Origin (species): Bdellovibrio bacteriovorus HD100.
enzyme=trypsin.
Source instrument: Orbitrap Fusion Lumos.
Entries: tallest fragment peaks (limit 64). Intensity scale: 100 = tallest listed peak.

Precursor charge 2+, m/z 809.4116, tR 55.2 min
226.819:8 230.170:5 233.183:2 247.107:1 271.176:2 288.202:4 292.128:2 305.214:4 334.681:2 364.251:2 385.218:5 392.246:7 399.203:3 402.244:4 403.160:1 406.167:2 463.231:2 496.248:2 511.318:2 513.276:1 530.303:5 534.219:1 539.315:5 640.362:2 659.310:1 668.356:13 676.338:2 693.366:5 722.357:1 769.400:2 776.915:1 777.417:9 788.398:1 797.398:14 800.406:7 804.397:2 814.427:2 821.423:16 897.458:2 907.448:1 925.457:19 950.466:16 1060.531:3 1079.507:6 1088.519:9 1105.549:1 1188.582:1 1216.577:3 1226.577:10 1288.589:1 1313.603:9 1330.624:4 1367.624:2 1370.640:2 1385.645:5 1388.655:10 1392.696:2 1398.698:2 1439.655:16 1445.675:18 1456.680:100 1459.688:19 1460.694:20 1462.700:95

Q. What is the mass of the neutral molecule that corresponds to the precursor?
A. Multiplying (m/z − 1.00728) by 2 gives a neutral mass of 1616.809 Da.

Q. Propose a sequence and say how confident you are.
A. [TMTpro]-SFEEQYQNLR, probability 99%

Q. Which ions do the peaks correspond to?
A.
- y(2)-NH3, 271.18
- y(2), 288.20
- whole tag, 305.21
- a(1), 364.25
- y(3)-NH3, 385.22
- b(1), 392.25
- y(3), 402.24
- a(2), 511.32
- y(4)-NH3, 513.28
- y(4), 530.30
- internal FEEQ, 534.22
- b(2), 539.32
- a(3), 640.36
- b(3), 668.36
- y(5)-NH3, 676.34
- y(5), 693.37
- a(4), 769.40
- b(4), 797.40
- precursor-H2O 2+, 800.41
- y(6)-NH3, 804.40
- y(6), 821.42
- a(5), 897.46
- b(5)-H2O, 907.45
- b(5), 925.46
- y(7), 950.47
- a(6), 1060.53
- y(8), 1079.51
- b(6), 1088.52
- a(7), 1188.58
- b(7), 1216.58
- y(9), 1226.58
- b(8)-NH3, 1313.60
- b(8), 1330.62